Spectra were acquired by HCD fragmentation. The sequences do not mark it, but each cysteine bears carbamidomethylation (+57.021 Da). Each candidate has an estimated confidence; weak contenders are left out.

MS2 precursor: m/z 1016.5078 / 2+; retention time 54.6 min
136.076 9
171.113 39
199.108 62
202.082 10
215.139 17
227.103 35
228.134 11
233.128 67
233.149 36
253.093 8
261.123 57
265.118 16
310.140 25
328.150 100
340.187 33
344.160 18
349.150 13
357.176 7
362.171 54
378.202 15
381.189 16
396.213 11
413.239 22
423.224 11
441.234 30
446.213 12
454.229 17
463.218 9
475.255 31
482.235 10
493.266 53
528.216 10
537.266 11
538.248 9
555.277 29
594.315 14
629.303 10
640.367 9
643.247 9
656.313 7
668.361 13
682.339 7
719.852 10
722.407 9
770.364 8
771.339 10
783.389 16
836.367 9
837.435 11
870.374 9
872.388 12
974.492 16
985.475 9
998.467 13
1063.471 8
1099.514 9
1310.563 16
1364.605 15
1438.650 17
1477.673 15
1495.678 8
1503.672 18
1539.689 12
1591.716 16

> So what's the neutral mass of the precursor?
By the relation M = (m/z − 1.00728) × 2, M is 2031.001 Da.

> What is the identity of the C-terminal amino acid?
Leucine or isoleucine (L/I)

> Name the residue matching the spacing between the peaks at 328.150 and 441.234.
The match is leucine or isoleucine (L/I): gap 113.084, residue mass 113.084.

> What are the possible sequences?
{"TPELNLDQFHDKTPYTI": "99%"}

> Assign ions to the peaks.
328.150: b3
233.128: int(PY-CO)
199.108: b2
261.123: int(PY)
362.171: int(TPY)
493.266: y4
171.113: a2
233.149: y2
227.103: int(PE)
340.187: int(PEL)
475.255: y4-H2O
441.234: b4
555.277: b5
310.140: b3-H2O
413.239: a4
344.160: int(TPY-H2O)
454.229: int(PELN)
215.139: y2-H2O
783.389: b7
265.118: int(YT)
381.189: int(HDK)
974.492: y8
378.202: y3-H2O
594.315: y5
668.361: b6
228.134: int(LN)
396.213: y3
423.224: b4-H2O
837.435: y7
537.266: b5-H2O
528.216: int(DQFH)
719.852: b12++
482.235: int(HDKT)
136.076: Imm-Y
463.218: int(TPYT)
640.367: a6
722.407: y6
538.248: b5-NH3
253.093: int(HD)
682.339: int(PELNLD)
357.176: int(ELN)